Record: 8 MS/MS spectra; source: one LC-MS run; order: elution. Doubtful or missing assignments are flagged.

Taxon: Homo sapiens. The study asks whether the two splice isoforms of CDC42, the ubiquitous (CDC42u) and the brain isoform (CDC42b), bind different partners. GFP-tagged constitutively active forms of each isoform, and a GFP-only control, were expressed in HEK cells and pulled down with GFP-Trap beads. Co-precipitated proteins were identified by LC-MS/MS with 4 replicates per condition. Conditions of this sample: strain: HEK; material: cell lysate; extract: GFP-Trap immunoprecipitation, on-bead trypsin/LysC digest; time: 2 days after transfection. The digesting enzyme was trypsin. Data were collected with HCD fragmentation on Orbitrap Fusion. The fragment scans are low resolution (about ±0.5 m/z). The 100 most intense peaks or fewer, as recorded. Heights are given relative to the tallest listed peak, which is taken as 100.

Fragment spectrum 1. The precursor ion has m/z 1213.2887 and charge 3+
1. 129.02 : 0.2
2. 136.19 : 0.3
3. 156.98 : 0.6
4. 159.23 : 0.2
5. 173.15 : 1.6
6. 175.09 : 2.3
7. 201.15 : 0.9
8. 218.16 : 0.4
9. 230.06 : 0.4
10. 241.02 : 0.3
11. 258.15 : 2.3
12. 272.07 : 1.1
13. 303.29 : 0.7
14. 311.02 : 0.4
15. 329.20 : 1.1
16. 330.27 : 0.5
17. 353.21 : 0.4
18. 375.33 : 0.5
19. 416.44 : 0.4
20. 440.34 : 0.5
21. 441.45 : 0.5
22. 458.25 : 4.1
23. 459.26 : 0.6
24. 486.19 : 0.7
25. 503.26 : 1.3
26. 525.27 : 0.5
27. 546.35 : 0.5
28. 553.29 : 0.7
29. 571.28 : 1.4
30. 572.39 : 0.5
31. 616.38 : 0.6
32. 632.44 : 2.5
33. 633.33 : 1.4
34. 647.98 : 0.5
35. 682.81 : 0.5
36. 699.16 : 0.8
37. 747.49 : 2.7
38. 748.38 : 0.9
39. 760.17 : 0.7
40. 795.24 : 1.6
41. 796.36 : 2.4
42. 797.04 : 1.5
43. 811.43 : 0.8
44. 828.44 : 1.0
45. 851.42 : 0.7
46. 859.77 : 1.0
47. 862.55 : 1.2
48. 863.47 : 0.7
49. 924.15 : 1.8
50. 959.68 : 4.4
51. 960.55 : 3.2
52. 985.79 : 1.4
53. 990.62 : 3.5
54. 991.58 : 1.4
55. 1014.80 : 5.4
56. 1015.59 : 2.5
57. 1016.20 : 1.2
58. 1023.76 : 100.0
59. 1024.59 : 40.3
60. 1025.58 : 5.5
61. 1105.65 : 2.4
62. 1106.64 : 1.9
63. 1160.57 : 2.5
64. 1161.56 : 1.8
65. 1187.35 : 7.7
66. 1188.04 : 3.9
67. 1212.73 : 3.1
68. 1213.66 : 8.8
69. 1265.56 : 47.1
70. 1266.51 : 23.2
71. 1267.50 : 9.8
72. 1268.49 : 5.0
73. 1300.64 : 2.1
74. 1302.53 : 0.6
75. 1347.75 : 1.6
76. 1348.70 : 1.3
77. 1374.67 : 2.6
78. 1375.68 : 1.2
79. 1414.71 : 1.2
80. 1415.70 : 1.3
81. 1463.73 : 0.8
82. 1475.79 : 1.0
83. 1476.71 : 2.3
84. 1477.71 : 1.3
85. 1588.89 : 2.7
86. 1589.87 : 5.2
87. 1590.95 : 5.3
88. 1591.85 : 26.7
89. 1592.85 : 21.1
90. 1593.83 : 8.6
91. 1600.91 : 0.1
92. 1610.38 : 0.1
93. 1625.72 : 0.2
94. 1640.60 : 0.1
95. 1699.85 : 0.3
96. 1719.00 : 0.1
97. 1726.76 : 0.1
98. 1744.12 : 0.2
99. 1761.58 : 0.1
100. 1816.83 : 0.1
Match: EDNVPQLEDVSMFLKERSGFTVRPVAGYLSPR at M+1 (prob. 0.90)
Annotated peaks:
| m/z | ion |
|---|---|
| 175.09 | y1 |
| 458.25 | b4 |
| 459.26 | b4 iso1 |
| 796.36 | b7 |
| 959.68 | y9 |
| 960.55 | y9 iso1 |
| 1476.71 | a13 |
| 1588.89 | y15-H2O |

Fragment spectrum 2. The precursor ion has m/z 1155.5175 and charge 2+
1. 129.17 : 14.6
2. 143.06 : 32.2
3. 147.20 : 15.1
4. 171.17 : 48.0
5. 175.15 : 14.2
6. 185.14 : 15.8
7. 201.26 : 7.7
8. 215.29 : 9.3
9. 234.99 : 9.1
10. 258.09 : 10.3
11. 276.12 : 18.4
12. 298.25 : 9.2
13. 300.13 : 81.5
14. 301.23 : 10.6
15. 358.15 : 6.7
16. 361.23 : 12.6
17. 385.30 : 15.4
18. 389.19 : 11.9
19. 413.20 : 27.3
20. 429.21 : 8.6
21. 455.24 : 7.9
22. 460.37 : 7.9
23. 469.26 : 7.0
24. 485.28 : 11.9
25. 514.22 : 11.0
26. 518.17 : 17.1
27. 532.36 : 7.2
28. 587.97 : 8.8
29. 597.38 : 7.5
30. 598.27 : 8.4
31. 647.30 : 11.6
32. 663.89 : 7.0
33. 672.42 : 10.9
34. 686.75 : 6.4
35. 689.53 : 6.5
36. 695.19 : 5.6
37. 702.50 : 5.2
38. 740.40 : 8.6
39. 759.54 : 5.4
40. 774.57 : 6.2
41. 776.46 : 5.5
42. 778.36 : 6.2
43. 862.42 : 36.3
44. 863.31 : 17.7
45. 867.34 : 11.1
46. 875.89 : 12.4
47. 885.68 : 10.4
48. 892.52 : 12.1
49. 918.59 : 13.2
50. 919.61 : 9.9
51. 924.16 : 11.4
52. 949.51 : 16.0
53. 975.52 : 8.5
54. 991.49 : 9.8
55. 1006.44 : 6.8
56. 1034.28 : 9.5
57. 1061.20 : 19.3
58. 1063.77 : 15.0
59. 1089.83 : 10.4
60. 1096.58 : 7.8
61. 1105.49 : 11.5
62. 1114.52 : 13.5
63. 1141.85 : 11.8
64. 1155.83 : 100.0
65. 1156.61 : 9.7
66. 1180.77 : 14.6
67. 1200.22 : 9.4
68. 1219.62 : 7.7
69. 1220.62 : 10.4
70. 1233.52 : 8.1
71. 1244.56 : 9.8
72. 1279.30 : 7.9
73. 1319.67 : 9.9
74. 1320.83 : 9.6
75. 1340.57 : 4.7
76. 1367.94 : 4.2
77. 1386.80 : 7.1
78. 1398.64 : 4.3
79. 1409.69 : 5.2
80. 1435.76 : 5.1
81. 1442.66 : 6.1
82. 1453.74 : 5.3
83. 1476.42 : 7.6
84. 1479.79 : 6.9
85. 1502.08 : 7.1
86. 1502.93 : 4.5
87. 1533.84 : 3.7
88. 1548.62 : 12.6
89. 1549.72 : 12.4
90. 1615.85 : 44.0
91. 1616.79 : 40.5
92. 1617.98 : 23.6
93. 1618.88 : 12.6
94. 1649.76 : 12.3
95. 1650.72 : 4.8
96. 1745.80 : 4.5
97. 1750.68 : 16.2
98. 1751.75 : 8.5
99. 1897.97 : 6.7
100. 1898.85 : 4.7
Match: not identified

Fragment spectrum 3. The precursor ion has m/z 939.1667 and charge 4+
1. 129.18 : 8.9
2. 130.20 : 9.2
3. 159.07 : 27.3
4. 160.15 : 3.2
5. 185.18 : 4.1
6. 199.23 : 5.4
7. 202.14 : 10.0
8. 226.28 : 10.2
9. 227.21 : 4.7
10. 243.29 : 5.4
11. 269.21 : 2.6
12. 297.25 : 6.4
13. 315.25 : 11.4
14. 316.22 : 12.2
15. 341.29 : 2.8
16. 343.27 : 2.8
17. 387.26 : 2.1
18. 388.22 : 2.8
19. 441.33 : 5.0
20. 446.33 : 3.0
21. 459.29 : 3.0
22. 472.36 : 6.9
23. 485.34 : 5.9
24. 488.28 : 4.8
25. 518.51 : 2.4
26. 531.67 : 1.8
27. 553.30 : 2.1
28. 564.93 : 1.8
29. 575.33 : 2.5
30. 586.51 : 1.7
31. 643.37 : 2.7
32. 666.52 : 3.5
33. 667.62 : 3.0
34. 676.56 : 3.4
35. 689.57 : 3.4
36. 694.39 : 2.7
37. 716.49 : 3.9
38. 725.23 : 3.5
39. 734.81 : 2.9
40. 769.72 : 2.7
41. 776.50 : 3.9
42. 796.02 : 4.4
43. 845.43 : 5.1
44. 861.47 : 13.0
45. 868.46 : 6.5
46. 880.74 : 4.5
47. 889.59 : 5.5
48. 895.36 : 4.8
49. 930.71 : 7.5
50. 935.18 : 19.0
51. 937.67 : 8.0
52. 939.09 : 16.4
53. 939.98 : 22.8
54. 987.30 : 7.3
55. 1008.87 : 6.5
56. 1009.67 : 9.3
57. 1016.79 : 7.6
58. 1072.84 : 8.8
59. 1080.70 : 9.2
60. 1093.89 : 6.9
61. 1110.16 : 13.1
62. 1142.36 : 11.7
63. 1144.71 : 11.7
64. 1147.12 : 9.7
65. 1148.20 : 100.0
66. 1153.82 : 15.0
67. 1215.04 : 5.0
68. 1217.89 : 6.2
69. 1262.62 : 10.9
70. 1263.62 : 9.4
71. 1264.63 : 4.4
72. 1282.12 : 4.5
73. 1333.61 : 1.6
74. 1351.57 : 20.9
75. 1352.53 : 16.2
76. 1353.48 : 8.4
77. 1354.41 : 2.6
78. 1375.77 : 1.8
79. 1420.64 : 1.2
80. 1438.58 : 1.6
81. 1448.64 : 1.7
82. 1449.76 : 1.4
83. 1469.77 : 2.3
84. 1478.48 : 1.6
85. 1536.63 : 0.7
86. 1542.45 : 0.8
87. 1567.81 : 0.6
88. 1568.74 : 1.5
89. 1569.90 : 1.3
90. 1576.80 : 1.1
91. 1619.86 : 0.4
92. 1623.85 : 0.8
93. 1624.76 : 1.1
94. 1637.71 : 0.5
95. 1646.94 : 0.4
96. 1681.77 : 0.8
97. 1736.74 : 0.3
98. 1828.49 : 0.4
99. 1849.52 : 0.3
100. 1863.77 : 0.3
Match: GTQTAKEEMEM[+15.9949]DPKPDLDSD[-18.0106]SWCLLGTDSCRPSL (prob. 0.10); alternatively GTQTAKEEMEMDPKPDLDS[-18.0106]DSW[+15.9949]CLLGTDSCRPSL (prob. 0.10); alternatively GTQTAKEEMEM[+15.9949]DPKPDLDS[-18.0106]DSWCLLGTDSCRPSL (prob. 0.05); alternatively GTQTAKEEMEM[+15.9949]DPKPDLDSDS[-18.0106]WCLLGTDSCRPSL (prob. 0.05)
Annotated peaks, taking the likeliest candidate:
| m/z | ion |
|---|---|
| 202.14 | y2-NH3 |
| 269.21 | b3-H2O |
| 316.22 | y3 |
| 388.22 | b4 |
| 441.33 | b5-H2O |
| 459.29 | b5 |
| 472.36 | y4 |
| 553.30 | b10 2+ |
| 575.33 | y5 |
| 716.49 | b7 |
| 845.43 | b8 |
| 861.47 | y16 2+ or y8-NH3 |
| 1016.79 | b18 2+ |
| 1072.84 | y20-H2O 2+ or y20-NH3 2+ |
| 1147.12 | b31 3+ |

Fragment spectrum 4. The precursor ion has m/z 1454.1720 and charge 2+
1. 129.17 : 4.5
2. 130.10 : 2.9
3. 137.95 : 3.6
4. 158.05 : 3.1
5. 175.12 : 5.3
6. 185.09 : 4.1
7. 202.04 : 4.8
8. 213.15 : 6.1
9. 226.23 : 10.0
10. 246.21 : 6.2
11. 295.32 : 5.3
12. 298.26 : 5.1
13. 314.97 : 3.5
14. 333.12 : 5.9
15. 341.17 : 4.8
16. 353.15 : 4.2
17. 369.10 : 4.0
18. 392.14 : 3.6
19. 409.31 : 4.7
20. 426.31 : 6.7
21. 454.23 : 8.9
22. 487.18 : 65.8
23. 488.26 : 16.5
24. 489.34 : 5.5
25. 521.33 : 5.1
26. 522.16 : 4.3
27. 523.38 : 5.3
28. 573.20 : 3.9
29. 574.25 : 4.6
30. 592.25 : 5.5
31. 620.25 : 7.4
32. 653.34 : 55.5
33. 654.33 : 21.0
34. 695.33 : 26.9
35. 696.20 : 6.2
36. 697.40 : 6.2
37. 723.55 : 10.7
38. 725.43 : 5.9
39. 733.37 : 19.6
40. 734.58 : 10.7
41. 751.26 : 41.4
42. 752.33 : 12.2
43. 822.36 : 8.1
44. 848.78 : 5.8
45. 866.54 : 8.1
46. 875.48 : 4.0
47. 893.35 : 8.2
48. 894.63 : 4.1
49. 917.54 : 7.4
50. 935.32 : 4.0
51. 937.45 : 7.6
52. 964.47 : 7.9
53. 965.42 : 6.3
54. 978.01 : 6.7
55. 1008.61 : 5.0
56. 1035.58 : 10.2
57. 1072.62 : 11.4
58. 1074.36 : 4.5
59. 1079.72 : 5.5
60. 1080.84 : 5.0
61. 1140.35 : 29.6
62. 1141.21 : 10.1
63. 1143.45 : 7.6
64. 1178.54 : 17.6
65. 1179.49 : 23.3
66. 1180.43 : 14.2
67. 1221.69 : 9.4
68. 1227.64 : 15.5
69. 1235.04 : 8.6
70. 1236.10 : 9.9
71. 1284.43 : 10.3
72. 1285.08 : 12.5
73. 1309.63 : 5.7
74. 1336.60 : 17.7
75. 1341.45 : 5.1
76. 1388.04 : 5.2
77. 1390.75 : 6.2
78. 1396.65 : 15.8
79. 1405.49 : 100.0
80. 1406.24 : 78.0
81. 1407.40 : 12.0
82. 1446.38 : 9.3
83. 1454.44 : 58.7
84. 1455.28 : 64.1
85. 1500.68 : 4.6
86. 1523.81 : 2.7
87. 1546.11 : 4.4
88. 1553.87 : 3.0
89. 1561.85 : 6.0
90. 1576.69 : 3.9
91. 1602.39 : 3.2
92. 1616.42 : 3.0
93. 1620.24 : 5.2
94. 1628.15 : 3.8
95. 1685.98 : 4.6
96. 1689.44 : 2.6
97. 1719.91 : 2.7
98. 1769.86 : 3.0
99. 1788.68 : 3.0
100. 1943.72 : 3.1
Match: AGPDLPSLPSHALEDEGWAAAAPS(ph)PGSAR (prob. 0.95)
Annotated peaks:
| m/z | ion |
|---|---|
| 129.17 | b2 |
| 158.05 | y1-NH3 |
| 175.12 | y1 |
| 226.23 | b3 |
| 246.21 | y2 |
| 333.12 | y3 |
| 341.17 | b4 |
| 426.31 | a5 |
| 454.23 | b5 |
| 487.18 | y5 |
| 488.26 | y5 iso1 |
| 523.38 | a6 |
| 620.25 | b7-H2O |
| 653.34 | y7-H3PO4 |
| 695.33 | y14-H2O 2+ |
| 723.55 | a8 |
| 733.37 | b8-H2O |
| 751.26 | y7 or b8 |
| 822.36 | y8 |
| 866.54 | y10-H3PO4 |
| 893.35 | y9 |
| 917.54 | b10-H2O |
| 935.32 | b10 |
| 937.45 | y11-H3PO4 |
| 964.47 | y10 |
| 1035.58 | y11 |
| 1072.62 | b11 |
| 1143.45 | b12 |
| 1178.54 | y24-H3PO4 2+ |
| 1179.49 | y23 2+ |
| 1221.69 | y12 |
| 1227.64 | y24 2+ |
| 1235.04 | y25-H3PO4 2+ |
| 1284.43 | y25 2+ |
| 1309.63 | y14-H3PO4 |
| 1405.49 | p-H3PO4 2+ |
| 1500.68 | b15 |
| 1943.72 | b19 |

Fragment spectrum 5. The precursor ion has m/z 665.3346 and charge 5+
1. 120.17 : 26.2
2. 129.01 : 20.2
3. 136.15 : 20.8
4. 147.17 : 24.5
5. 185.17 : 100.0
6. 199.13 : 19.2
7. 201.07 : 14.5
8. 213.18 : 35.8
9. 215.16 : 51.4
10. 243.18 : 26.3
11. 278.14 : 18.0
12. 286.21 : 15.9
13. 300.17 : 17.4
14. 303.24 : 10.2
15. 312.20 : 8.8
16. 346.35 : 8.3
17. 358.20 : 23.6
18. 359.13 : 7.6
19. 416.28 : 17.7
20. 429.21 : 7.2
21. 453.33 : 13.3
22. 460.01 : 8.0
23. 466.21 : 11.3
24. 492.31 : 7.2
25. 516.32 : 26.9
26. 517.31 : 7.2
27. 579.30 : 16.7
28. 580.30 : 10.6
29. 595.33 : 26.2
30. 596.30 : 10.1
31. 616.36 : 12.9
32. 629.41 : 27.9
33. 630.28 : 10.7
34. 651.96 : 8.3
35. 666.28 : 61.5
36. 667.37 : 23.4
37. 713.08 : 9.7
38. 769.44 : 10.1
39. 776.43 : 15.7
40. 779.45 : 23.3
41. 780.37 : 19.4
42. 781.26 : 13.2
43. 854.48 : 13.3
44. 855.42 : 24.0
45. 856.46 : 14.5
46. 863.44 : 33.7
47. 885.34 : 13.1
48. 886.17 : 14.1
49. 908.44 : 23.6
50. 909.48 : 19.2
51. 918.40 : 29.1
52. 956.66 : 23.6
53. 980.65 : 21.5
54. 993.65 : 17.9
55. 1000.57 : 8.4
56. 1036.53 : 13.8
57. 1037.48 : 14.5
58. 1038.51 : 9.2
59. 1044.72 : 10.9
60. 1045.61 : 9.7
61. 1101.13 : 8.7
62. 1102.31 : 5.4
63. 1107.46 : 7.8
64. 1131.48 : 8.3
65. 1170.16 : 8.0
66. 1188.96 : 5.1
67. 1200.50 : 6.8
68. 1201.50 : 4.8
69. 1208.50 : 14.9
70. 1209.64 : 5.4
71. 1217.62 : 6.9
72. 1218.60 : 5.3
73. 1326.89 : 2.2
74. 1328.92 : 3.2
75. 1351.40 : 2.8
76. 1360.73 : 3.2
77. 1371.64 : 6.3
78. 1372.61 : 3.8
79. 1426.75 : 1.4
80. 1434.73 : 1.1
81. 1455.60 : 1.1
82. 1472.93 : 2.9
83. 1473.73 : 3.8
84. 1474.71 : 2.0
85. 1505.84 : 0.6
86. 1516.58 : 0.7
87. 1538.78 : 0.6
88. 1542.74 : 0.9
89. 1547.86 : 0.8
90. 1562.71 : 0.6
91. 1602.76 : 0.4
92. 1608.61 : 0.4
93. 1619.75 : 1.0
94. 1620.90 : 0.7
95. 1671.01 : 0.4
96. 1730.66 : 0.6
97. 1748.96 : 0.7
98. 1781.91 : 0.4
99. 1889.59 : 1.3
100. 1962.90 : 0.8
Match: VILEDVAMLHIKPDQ(deam)FTYTSDHFETIMK (prob. 0.45); alternatively VILEDVAMLHIKPDQFTYTSDHFETIMK at M+1 (prob. 0.15)
Annotated peaks, taking the likeliest candidate:
| m/z | ion |
|---|---|
| 120.17 | immonium F |
| 129.01 | y1-H2O |
| 136.15 | immonium Y |
| 147.17 | y1 |
| 185.17 | a2 |
| 213.18 | b2 |
| 278.14 | y2 |
| 453.33 | y7 2+ |
| 492.31 | y4 |
| 1107.46 | y9 |
| 1170.16 | y19 2+ |
| 1200.50 | b21-H2O 2+ |
| 1208.50 | y10 |
| 1371.64 | y11 |
| 1372.61 | y11 iso1 |
| 1472.93 | y12 |
| 1619.75 | y13 |
| 1620.90 | y13 iso1 |

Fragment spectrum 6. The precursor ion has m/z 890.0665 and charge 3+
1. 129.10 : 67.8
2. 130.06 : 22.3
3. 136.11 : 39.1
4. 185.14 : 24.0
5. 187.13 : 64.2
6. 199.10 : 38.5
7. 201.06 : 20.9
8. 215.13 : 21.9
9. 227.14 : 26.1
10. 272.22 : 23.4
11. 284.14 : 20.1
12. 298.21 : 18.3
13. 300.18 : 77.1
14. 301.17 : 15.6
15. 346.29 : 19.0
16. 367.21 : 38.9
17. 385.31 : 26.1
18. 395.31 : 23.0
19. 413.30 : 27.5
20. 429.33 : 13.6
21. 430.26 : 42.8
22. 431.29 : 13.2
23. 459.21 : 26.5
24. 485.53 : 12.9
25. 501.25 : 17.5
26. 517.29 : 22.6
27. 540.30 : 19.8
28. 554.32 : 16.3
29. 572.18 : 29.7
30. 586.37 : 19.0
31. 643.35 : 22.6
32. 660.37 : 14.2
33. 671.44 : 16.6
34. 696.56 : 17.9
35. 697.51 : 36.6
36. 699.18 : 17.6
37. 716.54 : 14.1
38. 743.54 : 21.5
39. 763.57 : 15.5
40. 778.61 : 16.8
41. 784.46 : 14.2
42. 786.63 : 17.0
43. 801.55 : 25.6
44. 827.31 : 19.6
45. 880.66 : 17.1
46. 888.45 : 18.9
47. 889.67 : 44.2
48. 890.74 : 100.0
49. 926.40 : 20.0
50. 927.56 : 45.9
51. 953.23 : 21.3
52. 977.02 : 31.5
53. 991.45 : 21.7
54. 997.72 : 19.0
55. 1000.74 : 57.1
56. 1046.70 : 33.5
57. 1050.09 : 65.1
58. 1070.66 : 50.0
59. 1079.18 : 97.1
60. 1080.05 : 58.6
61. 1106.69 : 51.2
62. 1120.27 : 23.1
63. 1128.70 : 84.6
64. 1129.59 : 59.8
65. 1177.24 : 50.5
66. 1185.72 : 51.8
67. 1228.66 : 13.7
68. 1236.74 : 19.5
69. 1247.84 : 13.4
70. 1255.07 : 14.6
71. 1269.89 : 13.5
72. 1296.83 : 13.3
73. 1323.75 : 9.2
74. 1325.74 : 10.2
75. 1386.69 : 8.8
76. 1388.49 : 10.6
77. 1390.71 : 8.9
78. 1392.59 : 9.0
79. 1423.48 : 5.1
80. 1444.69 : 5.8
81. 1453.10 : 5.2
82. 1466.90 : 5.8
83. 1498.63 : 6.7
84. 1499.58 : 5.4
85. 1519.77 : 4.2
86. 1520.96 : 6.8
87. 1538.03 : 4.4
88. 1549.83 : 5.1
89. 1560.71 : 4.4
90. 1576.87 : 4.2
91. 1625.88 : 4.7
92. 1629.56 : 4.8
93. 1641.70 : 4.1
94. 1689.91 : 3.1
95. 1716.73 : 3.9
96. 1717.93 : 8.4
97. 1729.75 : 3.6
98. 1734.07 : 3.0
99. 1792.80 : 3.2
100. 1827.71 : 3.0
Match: no confident match

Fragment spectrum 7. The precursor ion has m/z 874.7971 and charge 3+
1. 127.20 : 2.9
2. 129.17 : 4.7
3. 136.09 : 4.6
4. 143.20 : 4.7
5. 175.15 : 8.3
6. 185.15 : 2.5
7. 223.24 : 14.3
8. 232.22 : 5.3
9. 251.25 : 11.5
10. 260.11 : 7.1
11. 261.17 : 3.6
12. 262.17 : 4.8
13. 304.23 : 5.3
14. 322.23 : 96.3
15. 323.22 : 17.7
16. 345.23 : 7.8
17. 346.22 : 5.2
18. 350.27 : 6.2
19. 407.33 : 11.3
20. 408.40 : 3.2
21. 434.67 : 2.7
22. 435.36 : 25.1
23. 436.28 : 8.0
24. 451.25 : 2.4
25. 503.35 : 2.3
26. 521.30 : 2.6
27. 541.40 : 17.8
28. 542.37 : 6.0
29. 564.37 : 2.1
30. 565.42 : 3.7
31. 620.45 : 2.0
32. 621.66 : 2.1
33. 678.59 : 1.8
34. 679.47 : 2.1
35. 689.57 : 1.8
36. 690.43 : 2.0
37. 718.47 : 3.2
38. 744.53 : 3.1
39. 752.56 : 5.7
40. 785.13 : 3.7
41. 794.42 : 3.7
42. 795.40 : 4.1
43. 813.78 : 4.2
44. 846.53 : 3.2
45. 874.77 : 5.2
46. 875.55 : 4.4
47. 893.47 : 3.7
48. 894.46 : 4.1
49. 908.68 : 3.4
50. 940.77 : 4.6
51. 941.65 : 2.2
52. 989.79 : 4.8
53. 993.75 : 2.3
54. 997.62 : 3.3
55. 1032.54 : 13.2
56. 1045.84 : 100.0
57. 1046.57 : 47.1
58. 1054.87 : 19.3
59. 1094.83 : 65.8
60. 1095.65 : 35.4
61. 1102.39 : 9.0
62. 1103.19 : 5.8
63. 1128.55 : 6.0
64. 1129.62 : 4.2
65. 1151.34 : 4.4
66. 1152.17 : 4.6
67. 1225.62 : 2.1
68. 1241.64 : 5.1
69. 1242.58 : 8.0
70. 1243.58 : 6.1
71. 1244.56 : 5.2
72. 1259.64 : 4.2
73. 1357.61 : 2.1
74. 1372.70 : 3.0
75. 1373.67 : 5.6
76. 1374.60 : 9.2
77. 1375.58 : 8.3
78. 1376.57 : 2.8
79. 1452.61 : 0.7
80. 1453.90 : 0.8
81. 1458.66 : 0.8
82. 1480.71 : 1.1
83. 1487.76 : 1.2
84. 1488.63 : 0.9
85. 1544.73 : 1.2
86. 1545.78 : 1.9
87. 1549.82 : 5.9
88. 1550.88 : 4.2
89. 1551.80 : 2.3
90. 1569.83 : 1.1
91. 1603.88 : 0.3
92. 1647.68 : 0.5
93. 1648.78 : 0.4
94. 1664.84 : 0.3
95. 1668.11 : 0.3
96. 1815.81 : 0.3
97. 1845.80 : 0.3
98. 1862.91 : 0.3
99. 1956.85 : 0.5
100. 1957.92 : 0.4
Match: IAHIPLYFVNAQFPRFS(ph)PVLGR (prob. 0.95)
Annotated peaks:
| m/z | ion |
|---|---|
| 136.09 | immonium Y |
| 175.15 | y1 |
| 185.15 | b2 |
| 232.22 | y2 |
| 304.23 | b3-H2O |
| 322.23 | b3 |
| 345.23 | y3 |
| 407.33 | a4 |
| 435.36 | b4 |
| 436.28 | b4 iso1 |
| 541.40 | y5 |
| 542.37 | y5 iso1 |
| 690.43 | y6-H2O |
| 785.13 | y13 2+ |
| 940.77 | y16-H3PO4 2+ |
| 989.79 | y16 2+ |
| 1032.54 | b17-H2O 2+ |
| 1045.84 | y18-H3PO4 2+ or y17 2+ |
| 1094.83 | y18 2+ |
| 1102.39 | y19-H3PO4 2+ |
| 1151.34 | y19 2+ |
| 1569.83 | y14-H3PO4 |

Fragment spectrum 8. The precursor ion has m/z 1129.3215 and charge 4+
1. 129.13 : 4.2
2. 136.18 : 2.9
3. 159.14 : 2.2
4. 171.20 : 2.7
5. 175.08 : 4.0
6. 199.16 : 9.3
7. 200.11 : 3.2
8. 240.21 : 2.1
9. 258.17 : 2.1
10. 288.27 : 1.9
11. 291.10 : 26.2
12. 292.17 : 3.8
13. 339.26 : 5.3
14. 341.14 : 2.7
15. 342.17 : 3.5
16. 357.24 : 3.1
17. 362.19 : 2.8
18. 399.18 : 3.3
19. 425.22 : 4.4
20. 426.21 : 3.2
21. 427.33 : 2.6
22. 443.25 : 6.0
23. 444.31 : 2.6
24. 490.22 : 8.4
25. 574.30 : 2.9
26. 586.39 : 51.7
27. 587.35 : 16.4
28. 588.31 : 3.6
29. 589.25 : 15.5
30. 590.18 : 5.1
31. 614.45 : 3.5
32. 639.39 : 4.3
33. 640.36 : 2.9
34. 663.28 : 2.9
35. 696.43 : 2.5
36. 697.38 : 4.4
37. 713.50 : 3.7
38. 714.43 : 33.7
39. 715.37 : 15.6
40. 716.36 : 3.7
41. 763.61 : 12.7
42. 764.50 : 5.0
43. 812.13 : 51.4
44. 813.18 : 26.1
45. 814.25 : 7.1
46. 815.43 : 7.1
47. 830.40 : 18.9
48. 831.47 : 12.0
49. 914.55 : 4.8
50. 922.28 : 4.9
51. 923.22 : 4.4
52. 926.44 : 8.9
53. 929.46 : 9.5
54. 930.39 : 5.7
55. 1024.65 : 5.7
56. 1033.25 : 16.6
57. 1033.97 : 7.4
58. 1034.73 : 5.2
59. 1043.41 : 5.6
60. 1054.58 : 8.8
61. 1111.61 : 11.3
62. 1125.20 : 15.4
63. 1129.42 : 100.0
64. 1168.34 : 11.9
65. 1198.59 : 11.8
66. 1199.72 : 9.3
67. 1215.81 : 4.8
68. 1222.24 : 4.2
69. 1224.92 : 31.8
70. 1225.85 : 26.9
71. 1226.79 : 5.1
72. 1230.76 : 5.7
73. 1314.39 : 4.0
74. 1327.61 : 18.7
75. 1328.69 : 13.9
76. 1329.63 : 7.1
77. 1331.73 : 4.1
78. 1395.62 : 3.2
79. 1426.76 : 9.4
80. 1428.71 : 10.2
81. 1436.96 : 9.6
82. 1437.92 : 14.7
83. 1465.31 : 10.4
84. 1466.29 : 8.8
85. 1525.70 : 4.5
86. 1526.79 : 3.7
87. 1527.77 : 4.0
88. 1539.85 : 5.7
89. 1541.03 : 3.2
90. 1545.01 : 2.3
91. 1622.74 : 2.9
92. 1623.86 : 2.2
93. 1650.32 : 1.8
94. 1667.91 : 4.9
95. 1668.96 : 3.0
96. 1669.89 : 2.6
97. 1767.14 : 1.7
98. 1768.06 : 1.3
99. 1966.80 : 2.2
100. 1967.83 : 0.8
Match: HILRPYLAFDSILCEALQHNLPPFTPPPHTEDSVYPMPR at M+2 (prob. 0.40); alternatively HILRPYLAFDSILCEALQHN[+0.9840]LPPFTPPPHTEDSVYPMPR at M+1 (prob. 0.35); alternatively HILRPYLAFDSILCEALQ[+0.9840]HNLPPFTPPPHTEDSVYPMPR at M+1 (prob. 0.10)
Annotated peaks, taking the likeliest candidate:
| m/z | ion |
|---|---|
| 136.18 | immonium Y |
| 175.08 | y1 |
| 425.22 | y7 2+ |
| 663.28 | y5 |
| 763.61 | y13 2+ or b6-NH3 |
| 812.13 | y14 2+ |
| 914.55 | y24 3+ |
| 922.28 | b16 2+ |
| 1033.25 | y18 2+ |
| 1111.61 | b9 |
| 1168.34 | b20 2+ |
| 1198.59 | a10 |
| 1222.24 | b32 3+ |
| 1224.92 | b21 2+ |
| 1395.62 | b24 2+ |
| 1426.76 | b12 |
| 1428.71 | y12 |
| 1436.96 | b25-H2O 2+ |
| 1525.70 | y13 |
| 1526.79 | y13 iso1 |
| 1539.85 | b13 |
| 1541.03 | b13 iso1 |
| 1622.74 | y14 |
| 1623.86 | y14 iso1 |